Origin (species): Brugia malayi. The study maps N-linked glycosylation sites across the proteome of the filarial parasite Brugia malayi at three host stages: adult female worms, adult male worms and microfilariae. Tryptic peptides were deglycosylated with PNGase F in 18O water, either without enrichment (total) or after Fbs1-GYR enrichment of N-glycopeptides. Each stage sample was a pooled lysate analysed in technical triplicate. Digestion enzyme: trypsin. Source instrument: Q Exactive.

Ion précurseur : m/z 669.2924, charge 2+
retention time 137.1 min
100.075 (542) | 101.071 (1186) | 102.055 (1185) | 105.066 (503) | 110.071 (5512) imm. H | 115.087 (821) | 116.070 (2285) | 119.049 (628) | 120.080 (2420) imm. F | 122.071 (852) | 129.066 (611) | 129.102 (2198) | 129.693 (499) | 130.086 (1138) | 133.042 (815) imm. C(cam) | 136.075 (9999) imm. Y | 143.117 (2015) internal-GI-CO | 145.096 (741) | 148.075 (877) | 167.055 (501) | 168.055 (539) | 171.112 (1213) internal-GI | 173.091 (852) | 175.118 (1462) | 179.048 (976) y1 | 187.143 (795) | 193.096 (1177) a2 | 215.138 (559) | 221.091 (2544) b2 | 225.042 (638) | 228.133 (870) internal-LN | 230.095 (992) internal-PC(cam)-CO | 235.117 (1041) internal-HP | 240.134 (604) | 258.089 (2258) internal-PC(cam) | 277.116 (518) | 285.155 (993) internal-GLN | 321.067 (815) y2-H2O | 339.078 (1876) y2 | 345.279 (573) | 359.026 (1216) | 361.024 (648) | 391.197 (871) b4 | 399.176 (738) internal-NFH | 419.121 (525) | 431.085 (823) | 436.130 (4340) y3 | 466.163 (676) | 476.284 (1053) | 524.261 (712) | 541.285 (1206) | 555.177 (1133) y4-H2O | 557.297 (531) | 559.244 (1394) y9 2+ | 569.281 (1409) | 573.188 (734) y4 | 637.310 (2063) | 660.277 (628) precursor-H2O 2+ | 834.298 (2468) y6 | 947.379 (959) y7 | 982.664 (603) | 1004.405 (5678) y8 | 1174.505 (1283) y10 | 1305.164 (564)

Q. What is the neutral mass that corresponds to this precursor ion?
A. Applying (m/z − 1.00728) × 2 yields 1336.570 Da.

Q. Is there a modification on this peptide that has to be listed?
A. Yes, list carbamidomethylation on C10 and carbamidomethylation on C11.

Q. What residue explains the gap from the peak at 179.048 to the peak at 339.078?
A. Spacing 160.030 -> cysteine (C) with carbamidomethylation, residue mass 160.031.

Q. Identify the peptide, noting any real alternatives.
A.
* YGIGLNFHPC(cam)C(cam) (confidence 0.99)

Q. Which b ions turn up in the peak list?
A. b2 and b4.

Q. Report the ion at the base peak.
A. m/z 136.075 is identified as imm. Y, representing the immonium ion of tyrosine.

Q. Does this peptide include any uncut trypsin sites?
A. Count: 0.